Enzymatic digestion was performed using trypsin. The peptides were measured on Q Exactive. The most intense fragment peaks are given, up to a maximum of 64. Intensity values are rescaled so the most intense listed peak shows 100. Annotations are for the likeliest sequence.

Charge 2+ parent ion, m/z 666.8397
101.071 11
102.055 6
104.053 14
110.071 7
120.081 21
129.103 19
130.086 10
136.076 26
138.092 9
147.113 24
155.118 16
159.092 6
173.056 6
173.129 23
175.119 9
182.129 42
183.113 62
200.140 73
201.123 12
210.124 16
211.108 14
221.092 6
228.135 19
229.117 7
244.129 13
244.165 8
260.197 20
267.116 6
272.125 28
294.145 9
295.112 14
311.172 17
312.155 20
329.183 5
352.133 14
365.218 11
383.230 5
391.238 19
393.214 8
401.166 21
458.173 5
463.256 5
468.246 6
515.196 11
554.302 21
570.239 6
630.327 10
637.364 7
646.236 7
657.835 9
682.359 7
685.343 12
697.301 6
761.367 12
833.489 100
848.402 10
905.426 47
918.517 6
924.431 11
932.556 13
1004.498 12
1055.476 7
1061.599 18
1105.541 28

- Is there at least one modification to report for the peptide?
  No modifications to list.

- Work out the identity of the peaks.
  147.113: y1 +K, 260.197: y2 +L, 391.238: y3 +M, 554.302: y4 +Y, 685.343: y5 +M, 848.402: y6 +Y, 905.426: y7 +G, 1004.498: y8 +V, 1105.541: y9 +T, 228.135: b2 +QV, 329.183: b3 +T, 129.103: y1-H2O, 130.086: y1-NH3, 210.124: b2-H2O, 211.108: b2-NH3, 311.172: b3-H2O, 312.155: b3-NH3, 468.246: b5-NH3, 630.327: b6-H2O, 761.367: b7-H2O, 924.431: b8-H2O, 1055.476: b9-H2O, 101.071: a1, 200.140: a2, 657.835: precursor-H2O++, 173.129: internal VT-CO, 183.113: internal VT-H2O, 201.123: internal VT, 221.092: internal GY, 267.116: internal YM-CO, 295.112: internal YM, 352.133: internal GYM, 458.173: internal YMY, 515.196: internal GYMY, 104.053: immonium M, 136.076: immonium Y

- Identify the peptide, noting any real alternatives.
  QVTVGYMYMLK [secure]

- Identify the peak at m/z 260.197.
  m/z 260.197 is labelled y2, which refers to the last 2 residues (LK), charge 1+.